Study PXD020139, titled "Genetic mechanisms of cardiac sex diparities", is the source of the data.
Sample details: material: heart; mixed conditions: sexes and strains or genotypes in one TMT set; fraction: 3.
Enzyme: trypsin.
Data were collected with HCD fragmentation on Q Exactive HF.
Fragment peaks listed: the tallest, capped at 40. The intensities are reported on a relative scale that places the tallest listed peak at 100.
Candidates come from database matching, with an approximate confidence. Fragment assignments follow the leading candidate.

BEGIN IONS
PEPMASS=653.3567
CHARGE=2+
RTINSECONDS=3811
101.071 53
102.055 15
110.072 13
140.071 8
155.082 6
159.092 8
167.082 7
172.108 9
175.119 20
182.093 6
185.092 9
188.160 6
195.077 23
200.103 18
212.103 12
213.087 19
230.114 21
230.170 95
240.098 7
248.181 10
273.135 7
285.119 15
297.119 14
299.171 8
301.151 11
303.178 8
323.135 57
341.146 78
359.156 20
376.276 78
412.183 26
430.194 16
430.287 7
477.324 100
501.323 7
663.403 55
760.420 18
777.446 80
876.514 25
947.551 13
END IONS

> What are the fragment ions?
376.276 = y1+ | 477.324 = y2+ | 663.403 = y3+ | 777.446 = y4+ | 876.514 = y5+ | 947.551 = y6+ | 359.156 = b3+ | 430.194 = b4+ | 760.420 = y4-NH3+ | 213.087 = b2-H2O+ | 341.146 = b3-H2O+ | 412.183 = b4-H2O+ | 102.055 = a1+ | 172.108 = internal QA-CO | 200.103 = internal QA | 212.103 = internal TQ-H2O | 230.114 = internal TQ | 299.171 = internal QAV | 301.151 = internal TQA | 101.071 = imm. Q | 159.092 = imm. W | 230.170 = whole tag

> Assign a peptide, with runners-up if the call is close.
ETQAVNWTK[+229.1629] - near certain, 99%

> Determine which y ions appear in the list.
y1, y2, y3, y4, y5 and y6.

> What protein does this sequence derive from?
Titin (Ttn, A2ASS6), residues 21317 to 21325.

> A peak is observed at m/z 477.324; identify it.
The peak at m/z 477.324 is the ion y2+, which here means the last 2 residues (TK), charge 1+.

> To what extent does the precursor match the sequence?
Referenced to the computed m/z of 653.3537, the error is +4.7 ppm.